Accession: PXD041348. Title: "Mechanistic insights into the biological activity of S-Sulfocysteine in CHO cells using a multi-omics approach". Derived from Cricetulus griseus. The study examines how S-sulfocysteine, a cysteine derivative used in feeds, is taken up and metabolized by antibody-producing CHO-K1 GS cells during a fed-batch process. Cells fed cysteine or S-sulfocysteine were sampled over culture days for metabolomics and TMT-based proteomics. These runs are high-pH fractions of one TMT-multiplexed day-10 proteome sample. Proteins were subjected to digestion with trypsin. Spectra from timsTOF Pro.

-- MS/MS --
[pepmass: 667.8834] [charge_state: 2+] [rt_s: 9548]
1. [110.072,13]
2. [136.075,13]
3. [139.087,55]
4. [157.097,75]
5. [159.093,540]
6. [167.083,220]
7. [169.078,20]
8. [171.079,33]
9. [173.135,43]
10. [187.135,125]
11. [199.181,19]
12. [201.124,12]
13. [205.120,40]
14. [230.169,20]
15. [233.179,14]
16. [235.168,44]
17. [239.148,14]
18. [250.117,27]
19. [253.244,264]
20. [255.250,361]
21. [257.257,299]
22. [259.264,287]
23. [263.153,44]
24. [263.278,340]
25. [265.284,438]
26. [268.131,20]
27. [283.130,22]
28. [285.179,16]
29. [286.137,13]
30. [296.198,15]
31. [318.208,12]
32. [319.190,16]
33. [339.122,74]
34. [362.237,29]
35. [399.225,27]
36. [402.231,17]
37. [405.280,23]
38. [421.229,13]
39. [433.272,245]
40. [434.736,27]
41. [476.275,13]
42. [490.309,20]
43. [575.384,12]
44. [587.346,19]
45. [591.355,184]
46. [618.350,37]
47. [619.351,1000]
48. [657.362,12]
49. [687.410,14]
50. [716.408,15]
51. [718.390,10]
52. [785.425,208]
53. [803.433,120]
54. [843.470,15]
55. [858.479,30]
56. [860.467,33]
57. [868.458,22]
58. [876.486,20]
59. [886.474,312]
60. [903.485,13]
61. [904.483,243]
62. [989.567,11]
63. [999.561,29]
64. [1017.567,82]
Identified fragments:
ion	m/z
y2 +SV	205.12
y3 +L	318.21
b1 +[+304.2071]-G	362.24
b2 +A	433.27
b3 +W	619.35
b4 +P	716.41
b5 +S	803.43
b6 +T	904.48
b7 +L	1017.57
b5-H2O	785.43
b6-H2O	886.47
b7-H2O	999.56
a2	405.28
a3	591.36
a6	876.49
a7	989.57
int(LS)	201.12
int(PST-H2O)	268.13
int(PST)	286.14
int(PSTL)	399.23
imm. W	159.09
Top candidate: [+304.2071]-GAWPSTLLSV (confidence 99%)
Mods: a TMTpro tag on the N-terminus
Monoisotopic mass: 1333.7566 Da
Bond coverage: 8 of 9
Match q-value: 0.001
Protein: Cathepsin Z (ctsz, Q9EPP7)
Position in protein: 113-122
Order taken from the database: S9-V10